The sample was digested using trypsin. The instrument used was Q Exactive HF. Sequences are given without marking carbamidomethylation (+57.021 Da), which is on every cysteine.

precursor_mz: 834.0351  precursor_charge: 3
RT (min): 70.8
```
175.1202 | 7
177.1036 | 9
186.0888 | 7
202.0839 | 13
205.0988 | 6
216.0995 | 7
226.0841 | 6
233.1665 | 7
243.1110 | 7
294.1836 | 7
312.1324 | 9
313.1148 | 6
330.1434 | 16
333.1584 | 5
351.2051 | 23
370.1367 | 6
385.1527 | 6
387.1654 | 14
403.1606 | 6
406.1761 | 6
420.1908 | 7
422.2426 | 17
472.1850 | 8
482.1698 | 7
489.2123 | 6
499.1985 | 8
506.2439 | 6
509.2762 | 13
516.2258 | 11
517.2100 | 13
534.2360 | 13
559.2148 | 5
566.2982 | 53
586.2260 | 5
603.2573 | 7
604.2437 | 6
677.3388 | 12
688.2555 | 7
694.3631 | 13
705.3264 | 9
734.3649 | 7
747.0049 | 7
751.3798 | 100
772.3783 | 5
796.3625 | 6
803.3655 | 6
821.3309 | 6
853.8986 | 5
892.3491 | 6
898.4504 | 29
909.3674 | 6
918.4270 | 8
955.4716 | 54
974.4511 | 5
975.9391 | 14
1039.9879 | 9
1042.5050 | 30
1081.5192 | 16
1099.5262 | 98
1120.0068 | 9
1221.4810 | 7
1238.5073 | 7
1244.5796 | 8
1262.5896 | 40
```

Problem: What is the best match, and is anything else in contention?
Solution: NSQGFSSSSNNQYGSGFGQGSAGFK
How sure: 0.99
Alternative assignments: n/a

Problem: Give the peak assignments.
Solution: 177.10: internal-GF-CO | 186.09: internal-QG | 202.08: b(2) | 205.10: internal-GF | 216.10: internal-SQ | 243.11: internal-NQ | 294.18: y(2) | 312.13: b(3)-H2O | 313.11: b(3)-NH3 | 330.14: b(3) | 333.16: internal-QGF | 351.21: y(3) | 370.14: b(4)-NH3 | 387.17: b(4) | 403.16: internal-SSNN | 406.18: internal-NQY | 420.19: internal-SQGF | 422.24: y(4) | 506.24: a(5) | 509.28: y(5) | 516.23: b(5)-H2O | 517.21: b(5)-NH3 | 534.24: b(5) | 566.30: y(6) | 603.26: b(6)-H2O | 604.24: b(6)-NH3 | 694.36: y(7) | 751.38: y(8) | 898.45: y(9) | 955.47: y(10) | 1042.51: y(11) | 1081.52: y(12)-H2O | 1099.53: y(12) | 1221.48: b(12)-NH3 | 1238.51: b(12) | 1244.58: y(13)-H2O | 1262.59: y(13)